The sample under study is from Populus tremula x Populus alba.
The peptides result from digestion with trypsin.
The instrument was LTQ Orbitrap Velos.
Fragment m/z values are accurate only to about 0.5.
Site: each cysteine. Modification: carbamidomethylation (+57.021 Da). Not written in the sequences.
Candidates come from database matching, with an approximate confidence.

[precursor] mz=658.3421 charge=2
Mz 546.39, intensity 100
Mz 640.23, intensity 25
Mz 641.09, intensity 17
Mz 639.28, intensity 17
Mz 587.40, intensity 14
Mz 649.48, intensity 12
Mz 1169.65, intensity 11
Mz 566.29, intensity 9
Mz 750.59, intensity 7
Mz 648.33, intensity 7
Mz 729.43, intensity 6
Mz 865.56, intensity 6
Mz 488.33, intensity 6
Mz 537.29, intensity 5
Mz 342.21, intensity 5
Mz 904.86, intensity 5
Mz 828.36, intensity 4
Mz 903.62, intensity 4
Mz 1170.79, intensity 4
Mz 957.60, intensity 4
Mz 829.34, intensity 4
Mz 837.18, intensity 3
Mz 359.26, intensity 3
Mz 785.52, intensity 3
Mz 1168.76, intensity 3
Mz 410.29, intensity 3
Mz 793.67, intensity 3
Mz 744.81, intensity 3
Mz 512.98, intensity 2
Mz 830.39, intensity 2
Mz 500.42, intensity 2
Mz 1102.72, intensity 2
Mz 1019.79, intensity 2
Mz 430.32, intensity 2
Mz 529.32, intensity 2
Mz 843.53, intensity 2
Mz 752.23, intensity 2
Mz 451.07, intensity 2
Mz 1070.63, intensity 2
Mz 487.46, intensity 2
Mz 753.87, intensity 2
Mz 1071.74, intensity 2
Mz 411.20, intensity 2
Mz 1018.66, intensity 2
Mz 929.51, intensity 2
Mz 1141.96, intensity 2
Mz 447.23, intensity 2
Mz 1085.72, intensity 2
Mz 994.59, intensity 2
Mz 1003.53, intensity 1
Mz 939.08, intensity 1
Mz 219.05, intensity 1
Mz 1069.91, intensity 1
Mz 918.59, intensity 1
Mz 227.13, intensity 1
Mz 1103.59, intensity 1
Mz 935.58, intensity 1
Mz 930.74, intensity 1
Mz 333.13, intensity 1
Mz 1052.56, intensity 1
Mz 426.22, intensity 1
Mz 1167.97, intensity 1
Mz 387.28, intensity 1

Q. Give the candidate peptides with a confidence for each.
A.
* (-17.03)-QLPEDYVELVK [very high, 99%]

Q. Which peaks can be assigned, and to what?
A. y3-NH3 = 342.21, y3 = 359.26, y4 = 488.33, y9-H2O++ = 537.29, y9++ = 546.39, b5 = 566.29, y5 = 587.40, parent-H2O++ = 649.48, b6 = 729.43, y6 = 750.59, b7 = 828.36, y7 = 865.56, b8 = 957.60, b10 = 1169.65, b10 iso1 = 1170.79

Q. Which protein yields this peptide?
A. phenylalanine--tRNA ligase (POPTR_009G116100, A0A2K1Z6F2, Populus trichocarpa), residues 278 to 288 (shared; other genes: 4).